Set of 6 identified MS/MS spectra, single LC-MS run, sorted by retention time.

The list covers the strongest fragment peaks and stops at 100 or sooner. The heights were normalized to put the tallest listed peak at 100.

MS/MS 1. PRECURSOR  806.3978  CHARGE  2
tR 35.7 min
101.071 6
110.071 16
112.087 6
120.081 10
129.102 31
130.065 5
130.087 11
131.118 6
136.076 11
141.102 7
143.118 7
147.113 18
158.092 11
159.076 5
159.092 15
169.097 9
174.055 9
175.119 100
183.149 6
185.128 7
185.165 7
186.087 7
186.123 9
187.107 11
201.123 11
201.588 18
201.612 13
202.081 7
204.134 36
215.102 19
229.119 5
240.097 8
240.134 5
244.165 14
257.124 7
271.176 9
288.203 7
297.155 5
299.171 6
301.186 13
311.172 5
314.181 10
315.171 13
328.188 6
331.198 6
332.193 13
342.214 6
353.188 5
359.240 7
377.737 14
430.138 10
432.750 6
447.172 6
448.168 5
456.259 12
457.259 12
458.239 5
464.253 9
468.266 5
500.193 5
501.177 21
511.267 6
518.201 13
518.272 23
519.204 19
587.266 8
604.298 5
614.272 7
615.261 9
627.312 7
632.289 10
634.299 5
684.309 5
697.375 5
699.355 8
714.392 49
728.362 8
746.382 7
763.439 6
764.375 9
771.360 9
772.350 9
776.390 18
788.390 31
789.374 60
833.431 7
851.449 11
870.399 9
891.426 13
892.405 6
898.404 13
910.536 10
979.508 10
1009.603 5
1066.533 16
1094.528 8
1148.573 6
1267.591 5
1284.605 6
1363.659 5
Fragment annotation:
147.11 y1 +K
204.13 y2 +G
332.19 y3 +Q
518.27 y4 +W
714.39 y6 +PV
851.45 y7 +H
979.51 y9 +GA
1066.53 y10 +S
1284.61 y11 +W[+31.9898]
699.36 y12++ +I
215.10 b2 +VD
328.19 b3 +I
898.40 b8
1094.53 b10 +PV
129.10 y1-H2O
130.09 y1-NH3
186.12 y2-H2O
314.18 y3-H2O
315.17 y3-NH3
697.38 y6-NH3
1267.59 y11-NH3
634.30 y11-NH3++
187.11 a2
511.27 internal PVWQ
101.07 immonium Q
110.07 immonium H
159.09 immonium W
Best candidate: VDIW[+31.9898]SGAHPVWQGK (0.90)

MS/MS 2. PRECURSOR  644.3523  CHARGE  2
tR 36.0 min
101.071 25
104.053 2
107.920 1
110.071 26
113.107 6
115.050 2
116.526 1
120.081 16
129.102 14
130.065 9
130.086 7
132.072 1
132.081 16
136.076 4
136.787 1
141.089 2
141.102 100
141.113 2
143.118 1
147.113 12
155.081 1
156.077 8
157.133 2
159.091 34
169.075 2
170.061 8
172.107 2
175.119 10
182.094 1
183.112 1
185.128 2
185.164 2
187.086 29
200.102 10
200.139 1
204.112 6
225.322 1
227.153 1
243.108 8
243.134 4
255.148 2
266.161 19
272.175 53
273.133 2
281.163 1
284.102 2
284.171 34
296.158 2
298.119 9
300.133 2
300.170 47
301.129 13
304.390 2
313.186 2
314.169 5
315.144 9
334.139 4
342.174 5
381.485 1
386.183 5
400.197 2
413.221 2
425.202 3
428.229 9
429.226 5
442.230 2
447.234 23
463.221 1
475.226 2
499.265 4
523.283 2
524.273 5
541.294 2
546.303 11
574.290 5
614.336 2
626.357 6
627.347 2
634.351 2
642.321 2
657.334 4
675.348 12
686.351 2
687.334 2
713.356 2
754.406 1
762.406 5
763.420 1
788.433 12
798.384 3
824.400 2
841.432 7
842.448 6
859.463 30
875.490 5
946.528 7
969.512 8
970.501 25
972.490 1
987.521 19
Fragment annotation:
147.11 y1 +K
284.17 y2 +H
447.23 y3 +Y
546.30 y4 +V
675.35 y5 +E
788.43 y6 +L
859.46 y7 +A
987.52 y8 +Q
300.17 b2 +LW
428.23 b3 +Q
499.27 b4 +A
129.10 y1-H2O
130.09 y1-NH3
266.16 y2-H2O
429.23 y3-H2O
657.33 y5-H2O
969.51 y8-H2O
970.50 y8-NH3
272.18 a2
157.13 internal AL-CO
172.11 internal QA-CO
185.13 internal AL
200.10 internal QA
243.13 internal LE
273.13 internal YH-CO
296.16 internal ALE-H2O
301.13 internal YH
313.19 internal QAL
314.17 internal ALE
315.14 internal WQ
386.18 internal WQA
400.20 internal VYH
442.23 internal QALE
101.07 immonium Q
110.07 immonium H
136.08 immonium Y
159.09 immonium W
Best candidate: LWQALEVYHK with an M+1 precursor (0.99)

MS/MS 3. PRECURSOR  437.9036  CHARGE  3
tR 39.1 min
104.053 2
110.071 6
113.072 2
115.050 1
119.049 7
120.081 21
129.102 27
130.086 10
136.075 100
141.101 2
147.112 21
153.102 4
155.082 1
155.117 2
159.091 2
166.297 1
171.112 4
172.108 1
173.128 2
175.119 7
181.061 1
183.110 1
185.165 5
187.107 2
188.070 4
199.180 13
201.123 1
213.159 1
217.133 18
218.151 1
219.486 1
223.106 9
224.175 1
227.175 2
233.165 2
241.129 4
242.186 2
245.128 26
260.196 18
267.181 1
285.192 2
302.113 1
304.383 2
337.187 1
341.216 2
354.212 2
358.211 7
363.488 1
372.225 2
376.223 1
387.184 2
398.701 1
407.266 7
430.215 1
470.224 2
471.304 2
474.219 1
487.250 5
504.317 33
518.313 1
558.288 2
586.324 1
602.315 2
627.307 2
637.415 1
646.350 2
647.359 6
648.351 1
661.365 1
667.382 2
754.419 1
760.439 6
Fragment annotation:
147.11 y1 +K
260.20 y2 +L
407.27 y3 +F
504.32 y4 +P
667.38 y5 +Y
754.42 y6 +S
172.11 b1 +[+43.0058]-K
285.19 b2 +L
372.23 b3 +S
487.25 b4 +D
558.29 b5 +A
129.10 y1-H2O
130.09 y1-NH3
242.19 y2-H2O
267.18 b2-H2O
354.21 b3-H2O
470.22 b4-NH3
627.31 b6-H2O
173.13 internal LS-CO
201.12 internal LS
217.13 internal PF-CO
245.13 internal PF
358.21 internal PFL
387.18 internal LSDA
120.08 immonium F
136.08 immonium Y
Best candidate: [+43.0058]-KLSDASYPFLK (0.85); K[+43.0058]LSDASYPFLK (0.05)

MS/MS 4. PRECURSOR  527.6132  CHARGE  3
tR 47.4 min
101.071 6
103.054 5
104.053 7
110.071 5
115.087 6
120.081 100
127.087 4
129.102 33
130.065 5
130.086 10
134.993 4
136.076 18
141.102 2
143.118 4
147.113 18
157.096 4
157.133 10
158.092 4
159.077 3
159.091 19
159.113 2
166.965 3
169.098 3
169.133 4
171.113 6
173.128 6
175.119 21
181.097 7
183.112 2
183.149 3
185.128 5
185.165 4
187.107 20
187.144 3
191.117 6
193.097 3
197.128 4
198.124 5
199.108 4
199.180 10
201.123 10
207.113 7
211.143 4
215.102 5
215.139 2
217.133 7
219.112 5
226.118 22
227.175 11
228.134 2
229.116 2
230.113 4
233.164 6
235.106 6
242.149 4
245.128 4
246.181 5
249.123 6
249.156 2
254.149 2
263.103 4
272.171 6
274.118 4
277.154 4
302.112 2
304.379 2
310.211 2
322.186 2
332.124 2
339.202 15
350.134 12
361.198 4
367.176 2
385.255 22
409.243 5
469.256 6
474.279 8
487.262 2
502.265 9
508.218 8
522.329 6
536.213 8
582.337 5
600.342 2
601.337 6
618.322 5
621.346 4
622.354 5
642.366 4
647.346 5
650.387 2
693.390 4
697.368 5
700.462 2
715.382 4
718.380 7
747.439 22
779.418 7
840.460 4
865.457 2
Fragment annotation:
147.11 y1 +K
246.18 y2 +V
409.24 y3 +Y
522.33 y4 +L
650.39 y5 +Q
747.44 y6 +P
474.28 y8++ +TV
235.11 b2 +FS
350.13 b3 +D
536.21 b4 +W
129.10 y1-H2O
130.09 y1-NH3
332.12 b3-H2O
207.11 a2
508.22 a4
339.20 internal PQL
502.27 internal PQLY
601.34 internal PQLYV
101.07 immonium Q
120.08 immonium F
136.08 immonium Y
159.09 immonium W
Best candidate: FSDWPTVPQLYVK with an M+1 precursor (0.99)

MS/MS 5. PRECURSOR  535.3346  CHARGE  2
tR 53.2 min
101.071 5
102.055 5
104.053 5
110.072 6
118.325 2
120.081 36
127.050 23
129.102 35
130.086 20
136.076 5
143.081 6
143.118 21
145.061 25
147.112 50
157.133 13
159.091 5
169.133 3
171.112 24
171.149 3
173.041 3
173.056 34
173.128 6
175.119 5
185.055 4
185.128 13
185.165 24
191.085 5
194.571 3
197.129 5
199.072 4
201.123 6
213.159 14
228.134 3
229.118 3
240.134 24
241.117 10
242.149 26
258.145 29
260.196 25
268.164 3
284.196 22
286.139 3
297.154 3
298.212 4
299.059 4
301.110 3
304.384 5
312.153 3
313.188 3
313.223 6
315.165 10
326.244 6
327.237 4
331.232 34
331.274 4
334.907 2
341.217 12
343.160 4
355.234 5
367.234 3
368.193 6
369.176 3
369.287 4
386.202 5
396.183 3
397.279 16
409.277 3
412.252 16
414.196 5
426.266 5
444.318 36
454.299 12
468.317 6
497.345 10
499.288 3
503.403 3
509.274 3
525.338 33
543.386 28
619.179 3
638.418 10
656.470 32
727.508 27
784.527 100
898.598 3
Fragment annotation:
147.11 y1 +K
260.20 y2 +I
331.23 y3 +A
444.32 y4 +L
543.39 y5 +V
656.47 y6 +L
727.51 y7 +A
784.53 y8 +G
173.06 b2 +N[+0.9840]G
286.14 b3 +L
343.16 b4 +G
414.20 b5 +A
129.10 y1-H2O
130.09 y1-NH3
313.22 y3-H2O
396.18 b5-H2O
509.27 b6-H2O
145.06 a2
258.15 a3
315.17 a4
386.20 a5
143.12 internal GL-CO
157.13 internal AL-CO
171.11 internal GL
185.13 internal AL
185.17 internal LV-CO
213.16 internal LV
228.13 internal GLG
242.15 internal LGA
284.20 internal ALV
298.21 internal LAI
326.24 internal LVL
341.22 internal GALV
355.23 internal LGAL
397.28 internal ALVL
Best candidate: N[+0.9840]GLGALVLAIK (0.99)

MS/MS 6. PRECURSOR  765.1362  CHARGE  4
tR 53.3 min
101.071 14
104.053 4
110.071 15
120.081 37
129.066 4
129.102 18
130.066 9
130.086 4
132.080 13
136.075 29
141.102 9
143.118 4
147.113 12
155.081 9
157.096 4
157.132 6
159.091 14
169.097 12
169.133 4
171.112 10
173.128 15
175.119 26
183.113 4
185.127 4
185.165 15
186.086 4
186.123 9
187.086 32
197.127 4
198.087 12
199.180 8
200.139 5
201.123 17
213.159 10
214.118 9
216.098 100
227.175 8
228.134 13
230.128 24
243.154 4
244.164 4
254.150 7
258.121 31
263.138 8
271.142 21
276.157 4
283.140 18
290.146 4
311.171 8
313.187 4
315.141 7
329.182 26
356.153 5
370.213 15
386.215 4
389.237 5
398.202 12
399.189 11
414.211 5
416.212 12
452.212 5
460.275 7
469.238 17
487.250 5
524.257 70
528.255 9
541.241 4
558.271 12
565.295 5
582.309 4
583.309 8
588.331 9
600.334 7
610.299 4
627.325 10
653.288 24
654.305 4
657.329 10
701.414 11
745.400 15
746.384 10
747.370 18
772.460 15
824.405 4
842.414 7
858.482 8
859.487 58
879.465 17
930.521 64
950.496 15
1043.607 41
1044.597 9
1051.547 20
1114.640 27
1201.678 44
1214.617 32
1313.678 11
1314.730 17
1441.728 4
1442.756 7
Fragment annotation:
175.12 y1 +R
290.15 y2 +D
524.26 y4 +PH
653.29 y5 +E
879.47 y7 +LL
950.50 y8 +A
1051.55 y9 +T
1214.62 y10 +Y
1313.68 y11 +V
1441.73 y12 +Q
258.12 b2 +AW
315.14 b3 +G
414.21 b4 +V
528.26 b5 +N
627.33 b6 +V
842.41 b8 +QS
610.30 b6-NH3
824.41 b8-H2O
230.13 a2
386.22 a4
283.14 internal PAN
311.17 internal QSL-H2O
313.19 internal VNV
329.18 internal QSL
416.21 internal QSLS
657.33 internal PANFQV
101.07 immonium Q
110.07 immonium H
120.08 immonium F
136.08 immonium Y
159.09 immonium W
Best candidate: AWGVNVQSLSGSPANFQVYTALLEPHDR with an M+1 precursor (0.90)

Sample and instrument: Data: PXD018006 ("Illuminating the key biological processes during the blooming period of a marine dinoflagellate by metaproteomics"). This one is from Prorocentrum donghaiense. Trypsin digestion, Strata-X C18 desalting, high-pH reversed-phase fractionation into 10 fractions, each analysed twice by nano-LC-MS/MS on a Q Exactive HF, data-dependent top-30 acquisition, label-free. Experimental condition: material: cells (field phytoplankton); setting: coastal sea, dinoflagellate bloom area; extract: tryptic peptides, high-pH reversed-phase fraction. Digestion was done with trypsin. Mass spectrometer Q Exactive HF, fragmentation HCD.